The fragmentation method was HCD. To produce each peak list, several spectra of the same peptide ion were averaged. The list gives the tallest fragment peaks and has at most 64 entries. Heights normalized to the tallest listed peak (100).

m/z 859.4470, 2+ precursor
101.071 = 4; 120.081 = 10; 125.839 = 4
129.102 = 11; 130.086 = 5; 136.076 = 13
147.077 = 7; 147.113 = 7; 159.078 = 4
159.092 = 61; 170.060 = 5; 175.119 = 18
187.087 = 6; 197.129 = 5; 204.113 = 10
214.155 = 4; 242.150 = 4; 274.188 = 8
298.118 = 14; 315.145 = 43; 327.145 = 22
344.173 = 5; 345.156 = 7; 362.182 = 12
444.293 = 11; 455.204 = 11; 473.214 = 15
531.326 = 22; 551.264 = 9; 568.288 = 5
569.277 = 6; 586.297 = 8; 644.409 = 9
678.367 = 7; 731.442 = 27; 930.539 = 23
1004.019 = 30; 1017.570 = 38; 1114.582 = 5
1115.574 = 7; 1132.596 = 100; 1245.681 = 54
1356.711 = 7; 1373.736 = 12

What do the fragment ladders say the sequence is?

With a charge of 2+, the precursor at m/z 859.4470 amounts to 1716.879 Da as a neutral molecule.

y ladder from the C-terminus, baseline water + proton = 19.018:
y1 175.119: +156.101 = R
y2 274.188: +99.069 = V
y4 444.293: +170.105 = a gap that could be A + V, or G + L/I
y5 531.326: +87.033 = S
y6 644.409: +113.083 = L/I
y7 731.442: +87.033 = S
y9 930.539: +199.097 = a gap that could be A + Q
y10 1017.570: +87.031 = S
y11 1132.596: +115.026 = D
y12 1245.681: +113.085 = L/I
y13 1373.736: +128.055 = Q
Delta (MH+ - last y): 344.15 = a gap, left open

b series, read from the N-terminus, beginning at a proton (1.007):
b2 159.078: +158.071 = a gap that could be A + S, or G + T
b3 345.156: +186.078 = W
b4 473.214: +128.058 = Q
b5 586.297: +113.083 = L/I

These steps get as far as [158.071 Da]WQLDS[199.097 Da]SLS[170.105 Da]VR, leaving the gaps open. I and L are not distinguished.

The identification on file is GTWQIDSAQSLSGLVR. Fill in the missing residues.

158.071 Da is GT, whose residues add up to 158.069.
199.097 Da is AQ, whose residues add up to 199.096.
170.105 Da is GL, whose residues add up to 170.106.
The peptide's calculated mass is 1716.879 Da.

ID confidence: near certain
Annotated peaks: 175.12 is y1; 274.19 is y2; 444.29 is y4; 531.33 is y5; 644.41 is y6; 731.44 is y7; 930.54 is y9; 1017.57 is y10; 1132.60 is y11; 1245.68 is y12; 1373.74 is y13; 159.08 is b2; 345.16 is b3; 473.21 is b4; 586.30 is b5; 1114.58 is y11-H2O; 1115.57 is y11-NH3; 1356.71 is y13-NH3; 678.37 is y13-H2O^2; 327.15 is b3-H2O; 455.20 is b4-H2O; 568.29 is b5-H2O; 569.28 is b5-NH3; 214.16 is internal QI-CO; 242.15 is internal QI; 315.15 is internal WQ; 101.07 is imm Q; 159.09 is imm W